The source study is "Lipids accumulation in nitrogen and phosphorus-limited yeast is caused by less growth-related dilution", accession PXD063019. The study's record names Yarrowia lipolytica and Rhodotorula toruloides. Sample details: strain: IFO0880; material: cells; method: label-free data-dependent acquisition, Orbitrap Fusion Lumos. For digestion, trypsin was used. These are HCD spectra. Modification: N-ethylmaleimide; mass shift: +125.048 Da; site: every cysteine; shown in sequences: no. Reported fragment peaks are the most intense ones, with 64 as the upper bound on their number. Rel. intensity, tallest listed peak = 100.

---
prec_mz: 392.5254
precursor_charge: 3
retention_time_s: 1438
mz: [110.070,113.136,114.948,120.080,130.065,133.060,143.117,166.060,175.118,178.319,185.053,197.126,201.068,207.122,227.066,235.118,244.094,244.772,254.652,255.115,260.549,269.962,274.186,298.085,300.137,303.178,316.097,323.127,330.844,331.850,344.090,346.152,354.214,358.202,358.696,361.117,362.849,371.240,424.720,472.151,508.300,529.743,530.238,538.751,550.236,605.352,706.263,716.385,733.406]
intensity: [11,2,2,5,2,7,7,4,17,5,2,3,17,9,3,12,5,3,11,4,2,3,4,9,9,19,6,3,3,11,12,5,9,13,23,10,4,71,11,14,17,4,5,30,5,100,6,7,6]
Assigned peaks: y1 175.118; y2 274.186; y3 371.240; y4 508.300; y4++ 254.652; y5 605.352; y5++ 303.178; y6 733.406; y7++ 424.720; y8++ 538.751; y3-NH3 354.214; y6-NH3 716.385; y6-NH3++ 358.696; y8-H2O++ 529.743; y8-NH3++ 530.238; a2 300.137; PV internal 197.126; PH-CO internal 207.122; PH internal 235.118; DQ internal 244.094; CD-CO internal 316.097; CD internal 344.090; CDQ internal 472.151; imm H 110.070
Proposed sequence: VCDQPHPVR, confident, 99%
Chemical formula: C50H78N16O15S
Calculated mass: 1174.5553 Da
Mass error: -0.8 ppm
Share of listed intensity explained: 75%
Bonds covered: 8 of 8
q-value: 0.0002
Measured neutral mass: 1174.554 Da
Order not fixed by the main ion series: none